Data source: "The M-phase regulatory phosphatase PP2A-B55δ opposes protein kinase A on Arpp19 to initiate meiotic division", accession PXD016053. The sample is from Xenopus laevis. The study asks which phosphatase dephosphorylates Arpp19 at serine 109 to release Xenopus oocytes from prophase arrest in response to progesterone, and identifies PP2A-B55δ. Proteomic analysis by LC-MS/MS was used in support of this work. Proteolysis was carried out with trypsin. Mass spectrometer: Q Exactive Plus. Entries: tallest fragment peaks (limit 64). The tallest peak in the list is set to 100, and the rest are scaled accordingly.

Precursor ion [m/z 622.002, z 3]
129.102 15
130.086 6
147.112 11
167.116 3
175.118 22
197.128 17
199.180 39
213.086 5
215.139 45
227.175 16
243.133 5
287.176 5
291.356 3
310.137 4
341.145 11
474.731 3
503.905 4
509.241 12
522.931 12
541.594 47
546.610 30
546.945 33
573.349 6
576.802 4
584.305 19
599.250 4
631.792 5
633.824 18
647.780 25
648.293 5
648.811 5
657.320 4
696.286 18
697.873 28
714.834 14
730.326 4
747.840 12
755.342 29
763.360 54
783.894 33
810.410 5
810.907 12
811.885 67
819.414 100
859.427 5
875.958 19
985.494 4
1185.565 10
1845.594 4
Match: ILAGDKNYITSDELRR - 0.99
Molecular formula: C80H134N24O27; Calculated monoisotopic mass: 1862.9850 Da; Matched intensity: 47%; Backbone bonds with an ion: 8 of 15; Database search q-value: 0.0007; Neutral mass: 1862.984 Da
Ion assignments: y1 175.12, y4 573.35, y4^2 287.18, y9^2 576.80, y10^2 633.82, y11^2 697.87, y13^2 783.89, y13^3 522.93, y14^2 819.41, y14^3 546.61, y15^2 875.96, y15^3 584.31, b2 227.18, y7-17 859.43, y14-18^2 810.41, y14-17^2 810.91, a2 199.18, y14^3 M+1 546.95